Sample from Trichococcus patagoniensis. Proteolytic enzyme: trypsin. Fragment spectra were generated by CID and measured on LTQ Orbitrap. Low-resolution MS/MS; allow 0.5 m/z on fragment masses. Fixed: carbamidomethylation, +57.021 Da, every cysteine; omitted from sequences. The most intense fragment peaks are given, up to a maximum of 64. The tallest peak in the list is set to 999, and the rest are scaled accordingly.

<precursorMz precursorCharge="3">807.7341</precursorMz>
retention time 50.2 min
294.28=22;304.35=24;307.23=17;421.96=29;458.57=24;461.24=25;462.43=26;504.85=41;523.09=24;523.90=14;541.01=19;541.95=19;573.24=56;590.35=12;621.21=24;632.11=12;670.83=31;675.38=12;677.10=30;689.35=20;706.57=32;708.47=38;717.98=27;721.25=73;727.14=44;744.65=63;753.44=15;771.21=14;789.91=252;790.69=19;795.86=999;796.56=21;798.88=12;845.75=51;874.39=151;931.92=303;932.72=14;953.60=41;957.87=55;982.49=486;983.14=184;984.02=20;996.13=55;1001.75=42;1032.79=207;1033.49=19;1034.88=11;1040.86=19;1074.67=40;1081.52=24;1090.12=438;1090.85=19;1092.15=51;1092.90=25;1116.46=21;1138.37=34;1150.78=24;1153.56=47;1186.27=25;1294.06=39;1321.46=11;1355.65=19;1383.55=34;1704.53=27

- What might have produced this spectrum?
  EINTTDPSYYKWTQWIFTK 99%

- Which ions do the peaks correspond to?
  462.43 = y7++ | 727.14 = y17+++ | 874.39 = y13++ | 931.92 = y14++ | 982.49 = y15++ | 1032.79 = y16++ | 1090.12 = y17++